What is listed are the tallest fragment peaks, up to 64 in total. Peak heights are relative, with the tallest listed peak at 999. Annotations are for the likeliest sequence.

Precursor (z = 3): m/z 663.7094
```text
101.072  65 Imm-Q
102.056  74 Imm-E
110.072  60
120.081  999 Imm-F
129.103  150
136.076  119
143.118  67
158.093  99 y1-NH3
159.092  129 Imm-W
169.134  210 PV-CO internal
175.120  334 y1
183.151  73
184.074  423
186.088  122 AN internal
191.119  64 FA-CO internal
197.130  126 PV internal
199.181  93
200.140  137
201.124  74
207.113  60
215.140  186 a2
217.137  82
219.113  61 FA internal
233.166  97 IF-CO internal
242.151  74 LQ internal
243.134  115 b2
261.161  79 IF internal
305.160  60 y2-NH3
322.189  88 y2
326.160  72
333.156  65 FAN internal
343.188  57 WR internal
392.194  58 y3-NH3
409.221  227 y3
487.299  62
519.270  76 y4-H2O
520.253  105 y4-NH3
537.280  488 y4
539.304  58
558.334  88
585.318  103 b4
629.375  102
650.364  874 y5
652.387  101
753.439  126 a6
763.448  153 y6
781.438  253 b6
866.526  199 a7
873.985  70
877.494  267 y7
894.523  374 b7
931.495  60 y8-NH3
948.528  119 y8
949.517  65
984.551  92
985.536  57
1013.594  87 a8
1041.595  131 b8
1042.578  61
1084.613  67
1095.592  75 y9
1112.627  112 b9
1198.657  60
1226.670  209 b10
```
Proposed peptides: {"LEWRPVIFANILQSFR": 0.99}
Chemical formula: C95H145N25O22
Monoisotopic mass: 1988.0996 Da
Bonds covered: 12 of 15
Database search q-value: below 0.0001
Organism: Neurospora crassa
Measured neutral mass: 1988.106 Da

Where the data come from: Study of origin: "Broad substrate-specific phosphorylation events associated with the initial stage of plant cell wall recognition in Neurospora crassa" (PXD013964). The sample derives from Neurospora crassa. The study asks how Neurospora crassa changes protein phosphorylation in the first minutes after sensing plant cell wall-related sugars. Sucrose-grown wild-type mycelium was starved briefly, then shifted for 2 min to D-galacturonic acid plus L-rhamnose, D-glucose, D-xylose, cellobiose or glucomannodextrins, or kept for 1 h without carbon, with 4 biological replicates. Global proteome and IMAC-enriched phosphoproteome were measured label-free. Conditions of this sample: strain: FGSC 2489; genotype: wild type; medium: Vogel's salts, pre-grown on 2% sucrose; treatment: D-xylose; dose: 2 mM; time: 2 minute. Proteolysis was carried out with trypsin. The mass spectrometer used for acquisition was Q Exactive.